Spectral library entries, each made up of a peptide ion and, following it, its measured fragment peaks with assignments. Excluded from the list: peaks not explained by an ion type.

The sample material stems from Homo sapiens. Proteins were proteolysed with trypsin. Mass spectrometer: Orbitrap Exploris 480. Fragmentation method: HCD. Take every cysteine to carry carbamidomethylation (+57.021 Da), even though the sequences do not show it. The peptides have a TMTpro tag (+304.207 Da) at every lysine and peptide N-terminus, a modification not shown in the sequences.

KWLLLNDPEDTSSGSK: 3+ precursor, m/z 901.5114
picco 159.092 int. 13 = immonium W
picco 305.214 int. 65 = whole tag
picco 342.128 int. 11 = DPE internal
picco 369.261 int. 10 = b1++
picco 451.319 int. 100 = y1
picco 462.301 int. 36 = b2++
picco 518.843 int. 45 = b3++
picco 538.352 int. 18 = y2
picco 575.384 int. 52 = b4++
picco 595.372 int. 47 = y3
picco 631.926 int. 35 = b5++
picco 682.402 int. 40 = y4
picco 688.948 int. 20 = b6++
picco 737.516 int. 24 = b1
picco 746.462 int. 68 = b7++
picco 769.436 int. 39 = y5
picco 859.506 int. 8 = b9++
picco 870.484 int. 31 = y6
picco 895.840 int. 9 = precursor-NH3+++
picco 917.020 int. 11 = b10++
picco 985.512 int. 24 = y7
picco 1036.679 int. 15 = b3
picco 1149.761 int. 17 = b4
picco 1211.606 int. 63 = y9
picco 1326.627 int. 8 = y10
picco 1440.681 int. 10 = y11
picco 1491.915 int. 15 = b7
Confidence: very high